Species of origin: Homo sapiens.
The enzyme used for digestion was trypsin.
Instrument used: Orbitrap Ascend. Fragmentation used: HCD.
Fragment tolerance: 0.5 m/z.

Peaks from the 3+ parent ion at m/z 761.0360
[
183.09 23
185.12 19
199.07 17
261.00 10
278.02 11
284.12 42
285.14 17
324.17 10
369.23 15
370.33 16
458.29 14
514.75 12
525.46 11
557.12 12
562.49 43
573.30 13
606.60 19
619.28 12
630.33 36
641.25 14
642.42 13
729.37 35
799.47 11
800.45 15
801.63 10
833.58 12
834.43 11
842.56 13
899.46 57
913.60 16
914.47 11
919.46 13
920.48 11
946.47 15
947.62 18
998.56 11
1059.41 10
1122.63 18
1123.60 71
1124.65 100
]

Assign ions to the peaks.
185.12 y1
458.29 y3
573.30 y4
630.33 y5
729.37 y6
842.56 y7
899.46 y8
998.56 y9
278.02 b2
641.25 b5
514.75 b8 2+
1122.63 y11-H2O
1123.60 y11-NH3 or b9-H2O

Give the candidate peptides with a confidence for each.
NYAEYQVC[Carbamidomethyl]LAAVGLVGDLC[Carbamidomethyl]R[Label:13C(6)15N(4)]
Match confidence: almost certain

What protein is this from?
Importin subunit beta-1 (KPNB1, Q14974), residues 660 to 679.